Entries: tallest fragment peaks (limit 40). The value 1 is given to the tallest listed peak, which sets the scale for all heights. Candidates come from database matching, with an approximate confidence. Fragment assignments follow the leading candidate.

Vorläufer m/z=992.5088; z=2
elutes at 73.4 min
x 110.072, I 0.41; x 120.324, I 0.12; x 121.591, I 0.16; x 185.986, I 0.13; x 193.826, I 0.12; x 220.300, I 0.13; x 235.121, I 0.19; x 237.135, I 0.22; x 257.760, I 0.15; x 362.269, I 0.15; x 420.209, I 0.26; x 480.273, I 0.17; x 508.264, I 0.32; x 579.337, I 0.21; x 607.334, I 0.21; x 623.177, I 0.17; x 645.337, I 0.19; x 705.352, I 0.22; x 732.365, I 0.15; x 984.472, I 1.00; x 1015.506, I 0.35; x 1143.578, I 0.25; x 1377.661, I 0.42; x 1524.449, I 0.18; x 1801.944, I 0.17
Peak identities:
| m/z | ion |
|---|---|
| 1377.661 | y13 |
| 110.072 | Imm-H |
| 1015.506 | y9 |
| 508.264 | b4 |
| 1143.578 | y11 |
| 607.334 | b5 |
| 579.337 | a5 |
| 645.337 | y5 |
| 480.273 | a4 |
| 732.365 | y6 |
Leading candidate: LWAHVYAGAPVSSPEYTK(+8) 0.90
Modifications: a heavy SILAC label on K18; Theoretical neutral mass: 1982.9982 Da; Explained intensity: 44%; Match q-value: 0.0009; Protein match: Ubiquitin-conjugating enzyme E2 K (UBE2K, P61086); Location: 147-164

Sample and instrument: Organism: Homo sapiens. Conditions of this sample: strain: SNU-1; material: cells; health: stomach cancer; fraction: fraction 7. Protease: trypsin. Data were collected with HCD fragmentation on Q Exactive.